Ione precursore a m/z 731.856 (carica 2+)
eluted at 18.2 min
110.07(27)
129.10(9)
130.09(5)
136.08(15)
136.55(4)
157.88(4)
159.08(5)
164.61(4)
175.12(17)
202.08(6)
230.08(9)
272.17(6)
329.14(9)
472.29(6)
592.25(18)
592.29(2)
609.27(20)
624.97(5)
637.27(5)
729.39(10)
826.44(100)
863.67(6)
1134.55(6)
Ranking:
1. NDVNGHPGAESLPR 99%
Modifications: none
Formula: C60H95N21O22
Share of listed intensity explained: 75%
Bonds covered: 7 of 13
Protein: Coatomer subunit alpha (PHATRDRAFT_21929, B7G4Z7)
Position in protein: 1034-1047
Species: Phaeodactylum tricornutum
Stretches of unproven order: N1-D2, N4-H6, G8-E10, S11-L12
Identified fragments:
110.07(27) imm. H
129.10(9) none
130.09(5) none
136.08(15) none
136.55(4) none
157.88(4) none
159.08(5) none
164.61(4) none
175.12(17) y1
202.08(6) a2
230.08(9) b2
272.17(6) y2
329.14(9) b3
472.29(6) y4
592.25(18) none
592.29(2) none
609.27(20) a6
624.97(5) none
637.27(5) b6
729.39(10) y7
826.44(100) y8
863.67(6) none
1134.55(6) y11

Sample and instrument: The sample originates from Phaeodactylum tricornutum. Conditions of this sample: material: cells. The peptides result from digestion with trypsin. The measurements were made on Q Exactive Plus.